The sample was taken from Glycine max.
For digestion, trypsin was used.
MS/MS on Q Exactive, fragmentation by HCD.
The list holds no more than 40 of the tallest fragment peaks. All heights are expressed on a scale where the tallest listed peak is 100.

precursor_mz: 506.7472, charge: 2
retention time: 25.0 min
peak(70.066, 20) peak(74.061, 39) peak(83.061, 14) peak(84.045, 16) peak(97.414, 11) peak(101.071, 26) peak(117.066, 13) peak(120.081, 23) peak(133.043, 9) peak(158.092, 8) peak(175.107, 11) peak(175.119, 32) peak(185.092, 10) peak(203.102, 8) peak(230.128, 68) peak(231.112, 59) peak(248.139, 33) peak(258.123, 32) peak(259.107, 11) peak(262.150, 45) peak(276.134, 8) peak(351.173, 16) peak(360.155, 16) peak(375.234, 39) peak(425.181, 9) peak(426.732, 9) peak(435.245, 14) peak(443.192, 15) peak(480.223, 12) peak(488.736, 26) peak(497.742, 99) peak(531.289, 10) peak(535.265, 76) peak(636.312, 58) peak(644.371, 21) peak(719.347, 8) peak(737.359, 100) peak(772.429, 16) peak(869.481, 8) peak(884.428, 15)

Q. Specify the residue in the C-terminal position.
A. It is arginine (R).

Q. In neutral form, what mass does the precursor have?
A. Taking the proton mass 1.00728 off the m/z and then multiplying by 2 gives 1011.480 Da.

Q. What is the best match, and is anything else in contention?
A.
- QFTTC[+57.0215]LSR (99%)

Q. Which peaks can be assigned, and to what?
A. 175.119 [y1+]; 262.150 [y2+]; 375.234 [y3+]; 535.265 [y4+]; 636.312 [y5+]; 737.359 [y6+]; 884.428 [y7+]; 276.134 [b2+]; 158.092 [y1-NH3+]; 719.347 [y6-H2O+]; 258.123 [b2-H2O+]; 259.107 [b2-NH3+]; 360.155 [b3-NH3+]; 101.071 [a1+]; 248.139 [a2+]; 497.742 [precursor-H2O++]; 175.107 [int TT-CO]; 185.092 [int TT-H2O]; 203.102 [int TT]; 74.061 [imm(T)]; 84.045 [imm(Q-NH3)]; 120.081 [imm(F)]; 133.043 [imm(C(cam))]

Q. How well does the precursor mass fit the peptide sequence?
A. Theory gives m/z 506.7477; the error is then -0.9 ppm.

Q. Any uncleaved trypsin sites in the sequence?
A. Missed sites: 0.

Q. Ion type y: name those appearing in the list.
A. y1, y2, y3, y4, y5, y6 and y7.